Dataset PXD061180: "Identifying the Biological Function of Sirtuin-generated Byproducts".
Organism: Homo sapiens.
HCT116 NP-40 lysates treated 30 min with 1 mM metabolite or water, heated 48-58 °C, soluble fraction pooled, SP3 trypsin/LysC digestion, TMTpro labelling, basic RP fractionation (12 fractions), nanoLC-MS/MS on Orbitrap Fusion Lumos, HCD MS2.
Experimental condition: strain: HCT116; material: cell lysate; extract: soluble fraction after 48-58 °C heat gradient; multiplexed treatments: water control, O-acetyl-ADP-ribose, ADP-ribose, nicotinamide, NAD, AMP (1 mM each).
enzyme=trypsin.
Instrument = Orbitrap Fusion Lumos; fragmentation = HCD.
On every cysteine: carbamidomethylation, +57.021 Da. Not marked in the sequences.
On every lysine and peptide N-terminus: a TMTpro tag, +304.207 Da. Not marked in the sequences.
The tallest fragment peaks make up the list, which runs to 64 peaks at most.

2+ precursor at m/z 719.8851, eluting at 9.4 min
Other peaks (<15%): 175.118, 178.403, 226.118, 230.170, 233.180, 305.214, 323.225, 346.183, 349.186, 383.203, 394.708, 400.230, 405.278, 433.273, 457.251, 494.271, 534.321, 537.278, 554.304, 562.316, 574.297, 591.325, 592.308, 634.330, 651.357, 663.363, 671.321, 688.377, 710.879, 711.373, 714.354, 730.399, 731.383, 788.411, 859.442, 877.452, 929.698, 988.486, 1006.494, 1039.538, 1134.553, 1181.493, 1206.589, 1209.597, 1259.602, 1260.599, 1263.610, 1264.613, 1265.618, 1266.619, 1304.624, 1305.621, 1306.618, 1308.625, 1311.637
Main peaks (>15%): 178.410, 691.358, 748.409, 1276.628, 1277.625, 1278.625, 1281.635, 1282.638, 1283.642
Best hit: QEEPPPGPQR [very strong]
Formula: C56[13C]7H100N16[15N]2O20; Cleavages seen: 8 of 9; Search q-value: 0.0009; Protein match: Telomerase RNA component interacting RNase (TRIR, Q9BQ61); Protein positions: 81-90; Organism: Homo sapiens; Precursor neutral mass: 1437.756 Da; Residues whose order the peaks leave open: P8-Q9
Assigned peaks: 175.118 = y1+ | 400.230 = y3+ | 457.251 = y4+ | 554.304 = y5+ | 651.357 = y6+ | 748.409 = y7+ | 877.452 = y8+ | 1006.494 = y9+ | 433.273 = b1+ | 562.316 = b2+ | 691.358 = b3+ | 788.411 = b4+ | 1039.538 = b7+ | 383.203 = y3-NH3+ | 537.278 = y5-NH3+ | 634.330 = y6-NH3+ | 731.383 = y7-NH3+ | 859.442 = y8-H2O+ | 988.486 = y9-H2O+ | 405.278 = a1+ | 534.321 = a2+ | 663.363 = a3+ | 710.879 = p-H2O++ | 711.373 = p-NH3++ | 226.118 = int. PQ | 349.186 = int. PPPG | 574.297 = int. PPPGPQ | 305.214 = tag ion